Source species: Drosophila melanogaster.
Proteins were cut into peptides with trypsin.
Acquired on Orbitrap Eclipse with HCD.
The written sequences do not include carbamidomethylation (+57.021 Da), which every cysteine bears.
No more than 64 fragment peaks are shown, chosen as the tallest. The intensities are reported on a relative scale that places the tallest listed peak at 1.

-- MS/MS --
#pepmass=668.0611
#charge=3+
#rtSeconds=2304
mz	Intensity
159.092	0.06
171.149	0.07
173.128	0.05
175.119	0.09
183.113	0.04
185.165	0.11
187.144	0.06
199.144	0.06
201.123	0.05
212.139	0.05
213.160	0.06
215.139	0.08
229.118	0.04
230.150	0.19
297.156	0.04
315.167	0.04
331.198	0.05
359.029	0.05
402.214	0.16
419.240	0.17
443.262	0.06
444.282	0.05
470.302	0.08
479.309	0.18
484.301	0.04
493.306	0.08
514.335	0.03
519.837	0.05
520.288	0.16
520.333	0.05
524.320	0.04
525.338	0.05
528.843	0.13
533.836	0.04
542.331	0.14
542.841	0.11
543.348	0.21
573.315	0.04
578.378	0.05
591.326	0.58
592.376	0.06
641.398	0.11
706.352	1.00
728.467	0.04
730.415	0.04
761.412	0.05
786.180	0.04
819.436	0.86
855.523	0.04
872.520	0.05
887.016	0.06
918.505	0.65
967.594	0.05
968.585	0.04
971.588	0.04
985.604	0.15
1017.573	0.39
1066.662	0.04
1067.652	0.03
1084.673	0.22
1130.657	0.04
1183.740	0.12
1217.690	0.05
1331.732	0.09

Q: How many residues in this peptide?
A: The peptide has 18 residues.

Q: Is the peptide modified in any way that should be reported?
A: None.

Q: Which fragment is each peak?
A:
175.12,y1
419.24,y3
520.29,y4
591.33,y5
706.35,y6
819.44,y7
918.51,y8
1017.57,y9
1130.66,y10
1217.69,y11
1331.73,y12
730.42,y13++
887.02,y16++
230.15,b2
331.20,b3
444.28,b4
543.35,b5
872.52,b8
985.60,b9
493.31,b9++
1084.67,b10
542.84,b10++
1183.74,b11
592.38,b11++
402.21,y3-NH3
573.32,y5-H2O
212.14,b2-H2O
525.34,b5-H2O
967.59,b9-H2O
968.59,b9-NH3
484.30,b9-H2O++
1066.66,b10-H2O
1067.65,b10-NH3
533.84,b10-H2O++
171.15,VV-CO internal
173.13,SI-CO internal
183.11,SI-H2O internal
185.17,LV-CO internal
187.14,TL-CO internal
199.14,VV internal
201.12,SI internal
213.16,LV internal
215.14,TL internal
229.12,ID internal
297.16,NSI-H2O internal
315.17,NSI internal
443.26,KNSI internal

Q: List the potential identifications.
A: TKTLVKNSIVVIDATPFR
Probability: 99%

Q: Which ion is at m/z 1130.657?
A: m/z 1130.657 is identified as y10, representing the last 10 residues (IVVIDATPFR), charge 1+.

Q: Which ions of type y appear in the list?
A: y1, y3, y4, y5, y6, y7, y8, y9, y10, y11, y12, y13 and y16.

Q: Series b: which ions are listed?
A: b2, b3, b4, b5, b8, b9, b10 and b11.